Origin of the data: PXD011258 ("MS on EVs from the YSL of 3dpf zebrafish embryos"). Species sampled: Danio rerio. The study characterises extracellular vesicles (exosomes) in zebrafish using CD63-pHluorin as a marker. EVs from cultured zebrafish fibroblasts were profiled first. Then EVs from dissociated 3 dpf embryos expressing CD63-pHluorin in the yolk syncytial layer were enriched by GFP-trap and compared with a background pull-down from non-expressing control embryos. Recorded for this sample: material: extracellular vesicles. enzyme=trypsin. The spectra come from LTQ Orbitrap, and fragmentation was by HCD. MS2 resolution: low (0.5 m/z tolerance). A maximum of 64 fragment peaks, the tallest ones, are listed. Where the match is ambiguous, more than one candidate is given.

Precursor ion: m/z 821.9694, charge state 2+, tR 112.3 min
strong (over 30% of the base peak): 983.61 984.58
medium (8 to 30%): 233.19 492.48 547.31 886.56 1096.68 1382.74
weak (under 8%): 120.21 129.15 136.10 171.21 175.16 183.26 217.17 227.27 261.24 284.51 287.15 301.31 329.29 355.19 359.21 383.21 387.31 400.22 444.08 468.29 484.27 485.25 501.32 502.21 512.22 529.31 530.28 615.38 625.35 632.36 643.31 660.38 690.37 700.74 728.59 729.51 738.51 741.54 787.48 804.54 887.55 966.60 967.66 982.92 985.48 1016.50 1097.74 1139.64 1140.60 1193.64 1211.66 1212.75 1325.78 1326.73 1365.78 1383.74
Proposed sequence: FLGNDIPPVFAIIAR 50% or FLGNDLPPVFAIIAR 50%
Matched peaks (top candidate):
175.16 y1
233.19 a2
261.24 b2
359.21 y3
492.48 y9^2
529.31 b5-H2O
530.28 b5-NH3
547.31 b5
632.36 a6
643.31 b6-NH3
660.38 b6
690.37 y6
886.56 y8
887.55 y8 iso1
966.60 y9-NH3
967.66 y9-NH3 iso1
983.61 y9
984.58 y9 iso1
1096.68 y10
1097.74 y10 iso1
1211.66 y11
1212.75 y11 iso1
1365.78 y13-NH3
1382.74 y13
1383.74 y13 iso1